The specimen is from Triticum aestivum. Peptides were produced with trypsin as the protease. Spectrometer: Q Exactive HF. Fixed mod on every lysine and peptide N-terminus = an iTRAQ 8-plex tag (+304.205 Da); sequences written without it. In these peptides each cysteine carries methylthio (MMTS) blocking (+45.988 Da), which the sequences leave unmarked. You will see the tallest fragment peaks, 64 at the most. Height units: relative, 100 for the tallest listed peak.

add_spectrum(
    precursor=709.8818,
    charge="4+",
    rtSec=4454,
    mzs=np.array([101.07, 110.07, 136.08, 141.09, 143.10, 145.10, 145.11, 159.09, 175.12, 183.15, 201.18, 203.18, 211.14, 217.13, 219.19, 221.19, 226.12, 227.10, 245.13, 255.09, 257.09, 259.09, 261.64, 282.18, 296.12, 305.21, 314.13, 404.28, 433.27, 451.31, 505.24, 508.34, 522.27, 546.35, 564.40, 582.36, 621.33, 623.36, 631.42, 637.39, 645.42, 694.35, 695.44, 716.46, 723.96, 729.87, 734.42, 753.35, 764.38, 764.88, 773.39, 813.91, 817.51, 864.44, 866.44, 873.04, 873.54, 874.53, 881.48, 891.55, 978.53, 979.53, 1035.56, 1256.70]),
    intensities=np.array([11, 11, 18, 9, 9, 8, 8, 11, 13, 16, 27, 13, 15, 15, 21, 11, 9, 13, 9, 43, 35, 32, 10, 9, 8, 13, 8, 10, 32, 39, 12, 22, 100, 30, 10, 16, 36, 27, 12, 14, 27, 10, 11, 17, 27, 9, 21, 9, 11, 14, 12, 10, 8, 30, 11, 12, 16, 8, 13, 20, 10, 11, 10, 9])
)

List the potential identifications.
{"ECVALLVDHGASVTLQNLDGK": 0.99}

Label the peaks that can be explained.
- 101.07: immonium Q
- 110.07: immonium H
- 451.31: y1
- 508.34: y2
- 623.36: y3
- 694.35: b10++
- 729.87: b11++
- 753.35: b4
- 764.38: b12-H2O++
- 764.88: b12-H2O++ M+1
- 773.39: b12++
- 813.91: b13-H2O++
- 864.44: b14-H2O++
- 866.44: b5
- 978.53: y6
- 979.53: b6

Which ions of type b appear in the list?
b4, b5, b6, b10, b11 and b12.

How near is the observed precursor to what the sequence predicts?
The m/z calculates to 709.8844, so the error is -3.6 ppm.

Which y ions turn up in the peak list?
y1, y2, y3 and y6.